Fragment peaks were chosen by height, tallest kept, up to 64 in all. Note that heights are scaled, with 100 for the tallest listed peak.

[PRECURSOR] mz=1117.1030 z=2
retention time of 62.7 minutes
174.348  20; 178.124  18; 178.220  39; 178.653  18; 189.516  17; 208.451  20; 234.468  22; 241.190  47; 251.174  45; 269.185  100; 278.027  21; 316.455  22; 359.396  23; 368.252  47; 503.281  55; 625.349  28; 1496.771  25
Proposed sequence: [Acetyl]-LLVEAGIVNEFTAAFIEQVK
P(correct): 0.40
Precursor neutral mass: 2232.191 Da
Identified fragments:
174.348  20 <?>; 178.124  18 <?>; 178.220  39 <?>; 178.653  18 <?>; 189.516  17 <?>; 208.451  20 <?>; 234.468  22 <?>; 241.190  47 <a2>; 251.174  45 <b2-H2O>; 269.185  100 <b2>; 278.027  21 <?>; 316.455  22 <?>; 359.396  23 <?>; 368.252  47 <b3>; 503.281  55 <y4>; 625.349  28 <b6>; 1496.771  25 <?>

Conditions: Organism(s): Flavobacterium johnsoniae UW101. Experimental condition: strain: UW101; material: soluble fraction; extract: SDS-PAGE gel bands, trypsin digest. The peptides come from proteins digested with trypsin. Analysis was carried out on Orbitrap Fusion Lumos.